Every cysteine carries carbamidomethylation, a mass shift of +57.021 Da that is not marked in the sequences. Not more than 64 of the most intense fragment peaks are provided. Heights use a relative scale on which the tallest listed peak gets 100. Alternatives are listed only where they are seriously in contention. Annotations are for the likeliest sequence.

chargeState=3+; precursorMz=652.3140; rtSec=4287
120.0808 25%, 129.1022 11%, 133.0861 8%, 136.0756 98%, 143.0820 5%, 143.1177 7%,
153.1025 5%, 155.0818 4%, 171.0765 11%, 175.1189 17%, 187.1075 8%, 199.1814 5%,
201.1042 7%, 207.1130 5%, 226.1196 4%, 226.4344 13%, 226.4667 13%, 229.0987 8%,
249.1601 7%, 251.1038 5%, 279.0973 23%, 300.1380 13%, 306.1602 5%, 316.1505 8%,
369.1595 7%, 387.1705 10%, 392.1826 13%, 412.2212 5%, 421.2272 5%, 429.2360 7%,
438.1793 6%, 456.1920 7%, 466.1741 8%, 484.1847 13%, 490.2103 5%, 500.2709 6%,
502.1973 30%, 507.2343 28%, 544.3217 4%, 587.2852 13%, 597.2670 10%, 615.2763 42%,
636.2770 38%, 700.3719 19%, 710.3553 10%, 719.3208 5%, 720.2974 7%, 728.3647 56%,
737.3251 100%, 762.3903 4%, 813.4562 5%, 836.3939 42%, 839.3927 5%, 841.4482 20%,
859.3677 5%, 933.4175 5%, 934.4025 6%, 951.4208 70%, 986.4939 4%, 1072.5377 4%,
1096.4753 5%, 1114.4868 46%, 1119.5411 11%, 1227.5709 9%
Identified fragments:
175.1189  y1
306.1602  y2
507.2343  y4
636.2770  y5
737.3251  y6
836.3939  y7
951.4208  y8
1114.4868  y9
1227.5709  y10
229.0987  b2
300.1380  b3
387.1705  b4
502.1973  b5
615.2763  b6
728.3647  b7
841.4482  b8
1119.5411  b10
490.2103  y4-NH3
719.3208  y6-H2O
720.2974  y6-NH3
933.4175  y8-H2O
934.4025  y8-NH3
1096.4753  y9-H2O
484.1847  b5-H2O
597.2670  b6-H2O
710.3553  b7-H2O
986.4939  b9-H2O
201.1042  a2
587.2852  a6
700.3719  a7
813.4562  a8
251.1038  int YD-CO
279.0973  int YD
316.1505  int SDL
392.1826  int LYD
429.2360  int SDLL
136.0756  imm Y
Call: PMASDLLLYDVTENSMR
ID confidence: 99%
Calculated mass: 1953.9176 Da
Precursor mass error: +1.3 ppm
Bonds covered: 14 of 16
Protein: Collagen alpha-1(XIV) chain (COL14A1, Q05707)
Position in protein: 444-460
Taxon: Homo sapiens
Specificity: one end was not made by the enzyme
Order taken from the database: P1-M2, N14-S15

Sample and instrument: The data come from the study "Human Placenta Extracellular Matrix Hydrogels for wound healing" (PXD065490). The sample material stems from Homo sapiens. Experimental condition: material: decellularized placental extracellular matrix. Proteins were proteolysed with trypsin. MS used: Orbitrap Exploris 480.